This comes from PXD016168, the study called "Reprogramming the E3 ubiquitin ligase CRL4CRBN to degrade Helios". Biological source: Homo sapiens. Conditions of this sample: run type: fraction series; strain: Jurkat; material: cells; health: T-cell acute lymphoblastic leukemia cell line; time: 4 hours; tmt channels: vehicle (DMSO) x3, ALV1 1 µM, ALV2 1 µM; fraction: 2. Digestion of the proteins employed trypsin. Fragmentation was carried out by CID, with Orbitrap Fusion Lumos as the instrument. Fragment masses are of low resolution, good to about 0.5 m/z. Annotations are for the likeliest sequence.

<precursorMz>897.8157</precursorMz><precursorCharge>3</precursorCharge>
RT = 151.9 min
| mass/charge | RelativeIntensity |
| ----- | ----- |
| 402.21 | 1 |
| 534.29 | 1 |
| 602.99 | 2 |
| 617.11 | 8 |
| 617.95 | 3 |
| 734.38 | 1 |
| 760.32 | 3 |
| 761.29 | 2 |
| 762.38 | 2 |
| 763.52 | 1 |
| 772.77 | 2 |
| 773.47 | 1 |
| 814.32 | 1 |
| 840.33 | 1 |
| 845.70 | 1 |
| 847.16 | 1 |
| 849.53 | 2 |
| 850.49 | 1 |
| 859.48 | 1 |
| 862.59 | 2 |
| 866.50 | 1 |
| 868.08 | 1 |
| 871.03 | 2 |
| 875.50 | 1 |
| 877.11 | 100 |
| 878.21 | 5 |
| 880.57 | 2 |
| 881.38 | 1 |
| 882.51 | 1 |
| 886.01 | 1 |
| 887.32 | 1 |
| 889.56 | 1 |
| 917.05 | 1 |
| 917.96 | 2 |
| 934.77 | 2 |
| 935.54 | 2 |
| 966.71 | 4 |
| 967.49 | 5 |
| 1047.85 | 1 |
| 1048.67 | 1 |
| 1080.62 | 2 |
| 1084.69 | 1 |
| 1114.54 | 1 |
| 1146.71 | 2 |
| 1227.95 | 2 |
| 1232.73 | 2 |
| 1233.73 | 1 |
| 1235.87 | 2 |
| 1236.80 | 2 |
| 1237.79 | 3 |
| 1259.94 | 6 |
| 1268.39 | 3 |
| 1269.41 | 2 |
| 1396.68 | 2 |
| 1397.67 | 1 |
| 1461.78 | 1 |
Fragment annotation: 617.11 b7 2+ | 760.32 y6 | 772.77 b10 2+ | 966.71 b14 2+ | 1232.73 b7 | 1233.73 b7 M+1
Top candidate: [TMT6plex]-GDC[Carbamidomethyl]TVLK[TMT6plex]PTLM[Oxidation]AAVPEIMDR
Confidence in the match: probable
Formula: C110[13C]8H201N27[15N]2O35S3
Calculated mass: 2690.4211 Da
Cleavages seen: 3 of 19
Residues whose order the peaks leave open: G1-K7, P8-L10, M11-V14, P15-R20